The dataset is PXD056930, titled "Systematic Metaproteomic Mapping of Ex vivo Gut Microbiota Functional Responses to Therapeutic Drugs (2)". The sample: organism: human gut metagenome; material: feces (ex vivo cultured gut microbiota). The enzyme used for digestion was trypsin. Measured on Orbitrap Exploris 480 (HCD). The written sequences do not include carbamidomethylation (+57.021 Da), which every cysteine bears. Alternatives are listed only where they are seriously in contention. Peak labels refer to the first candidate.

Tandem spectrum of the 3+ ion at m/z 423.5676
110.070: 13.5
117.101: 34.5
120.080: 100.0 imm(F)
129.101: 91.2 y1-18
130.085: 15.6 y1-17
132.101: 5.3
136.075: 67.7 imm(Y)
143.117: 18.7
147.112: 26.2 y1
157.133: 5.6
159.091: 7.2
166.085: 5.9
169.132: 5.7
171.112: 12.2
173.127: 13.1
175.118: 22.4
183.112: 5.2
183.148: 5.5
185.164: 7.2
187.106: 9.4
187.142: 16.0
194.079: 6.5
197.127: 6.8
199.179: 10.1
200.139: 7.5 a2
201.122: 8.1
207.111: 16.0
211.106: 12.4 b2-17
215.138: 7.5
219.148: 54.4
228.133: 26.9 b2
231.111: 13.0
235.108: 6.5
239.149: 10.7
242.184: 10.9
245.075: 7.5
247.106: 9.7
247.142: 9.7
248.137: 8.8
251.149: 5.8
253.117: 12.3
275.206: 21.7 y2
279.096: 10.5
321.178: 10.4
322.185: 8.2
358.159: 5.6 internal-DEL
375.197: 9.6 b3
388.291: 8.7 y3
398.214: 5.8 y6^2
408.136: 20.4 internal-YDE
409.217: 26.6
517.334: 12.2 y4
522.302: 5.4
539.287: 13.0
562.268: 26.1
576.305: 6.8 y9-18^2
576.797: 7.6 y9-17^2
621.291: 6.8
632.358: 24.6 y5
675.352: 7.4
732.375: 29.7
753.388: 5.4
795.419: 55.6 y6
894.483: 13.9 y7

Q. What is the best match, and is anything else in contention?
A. VQFVYDELKK
Confidence in the match: secure

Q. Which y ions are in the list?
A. y1, y2, y3, y4, y5, y6 and y7.